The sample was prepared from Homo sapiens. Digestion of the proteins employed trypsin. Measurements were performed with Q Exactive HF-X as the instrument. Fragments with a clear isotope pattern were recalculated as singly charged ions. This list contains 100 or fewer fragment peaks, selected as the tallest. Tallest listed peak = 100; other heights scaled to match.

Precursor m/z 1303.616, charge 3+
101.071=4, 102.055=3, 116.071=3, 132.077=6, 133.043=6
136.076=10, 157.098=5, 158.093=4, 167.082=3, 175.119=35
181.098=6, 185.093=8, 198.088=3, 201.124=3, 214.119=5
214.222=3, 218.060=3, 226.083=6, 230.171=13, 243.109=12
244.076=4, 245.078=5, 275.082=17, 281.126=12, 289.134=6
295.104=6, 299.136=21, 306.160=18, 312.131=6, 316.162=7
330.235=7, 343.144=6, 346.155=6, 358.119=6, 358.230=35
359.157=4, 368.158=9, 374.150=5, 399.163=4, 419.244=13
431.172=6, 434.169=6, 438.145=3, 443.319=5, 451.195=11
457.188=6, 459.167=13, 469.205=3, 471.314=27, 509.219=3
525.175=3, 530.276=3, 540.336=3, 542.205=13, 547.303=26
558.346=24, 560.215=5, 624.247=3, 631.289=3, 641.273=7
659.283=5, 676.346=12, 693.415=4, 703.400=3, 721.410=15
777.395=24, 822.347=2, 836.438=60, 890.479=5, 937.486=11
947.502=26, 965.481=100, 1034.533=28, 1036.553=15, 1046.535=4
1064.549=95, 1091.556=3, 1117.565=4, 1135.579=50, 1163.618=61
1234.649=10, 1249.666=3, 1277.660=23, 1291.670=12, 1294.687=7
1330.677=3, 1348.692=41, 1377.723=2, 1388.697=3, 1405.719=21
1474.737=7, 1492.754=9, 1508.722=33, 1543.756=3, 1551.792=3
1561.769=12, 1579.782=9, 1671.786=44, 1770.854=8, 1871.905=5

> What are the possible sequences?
{"[TMT6plex]-QLSYDEVVNQSSPSNC[Carbamidomethyl]TVYC[Carbamidomethyl]GGVTSGLTEQLMR": "99%"}

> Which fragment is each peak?
Imm-Q 101.071 | Imm-E 102.055 | Imm-C(cam) 133.043 | Imm-Y 136.076 | int GV 157.098 | y1-NH3 158.093 | int SP-H2O 167.082 | y1 175.119 | int SP 185.093 | int LS 201.124 | int VN 214.119 | int C[Carbamidomethyl]G 218.060 | intact tag 230.171 | int NQ 243.109 | int DE 245.078 | int NC[Carbamidomethyl] 275.082 | int PSN-H2O 281.126 | y2-NH3 289.134 | int PSN 299.136 | y2 306.160 | a1 330.235 | b1 358.230 | int TEQ 359.157 | int C[Carbamidomethyl]GGV 374.150 | y3 419.244 | int YC[Carbamidomethyl]GG 438.145 | a2 443.319 | int PSNC[Carbamidomethyl] 459.167 | b2 471.314 | y4-NH3 530.276 | b3-H2O 540.336 | y4 547.303 | b3 558.346 | int PSNC[Carbamidomethyl]T 560.215 | int PSNC[Carbamidomethyl]TV 659.283 | y5 676.346 | a4 693.415 | b4-H2O 703.400 | b4 721.410 | y6 777.395 | b5 836.438 | y7 890.479 | a6 937.486 | y8 947.502 | b6 965.481 | y9 1034.533 | a7 1036.553 | b7-H2O 1046.535 | b7 1064.549 | y10-H2O 1117.565 | y10 1135.579 | b8 1163.618 | y11 1234.649 | a9 1249.666 | b9 1277.660 | y12 1291.670 | y13-H2O 1330.677 | y13 1348.692 | a10 1377.723 | b10-NH3 1388.697 | b10 1405.719 | b11-H2O 1474.737 | b11 1492.754 | y14 1508.722 | a12 1551.792 | b12-H2O 1561.769 | b12 1579.782 | y15 1671.786 | y16 1770.854 | y17 1871.905

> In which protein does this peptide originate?
Cytotoxic granule associated RNA binding protein TIA1 (TIA1, P31483), residues 199 to 231.

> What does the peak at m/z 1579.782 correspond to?
The identity of the m/z 1579.782 peak is b12: the first 12 residues (QLSYDEVVNQSS), charge 1+.

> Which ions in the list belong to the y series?
y1, y2, y3, y4, y5, y6, y7, y8, y9, y10, y11, y12, y13, y14, y15, y16 and y17.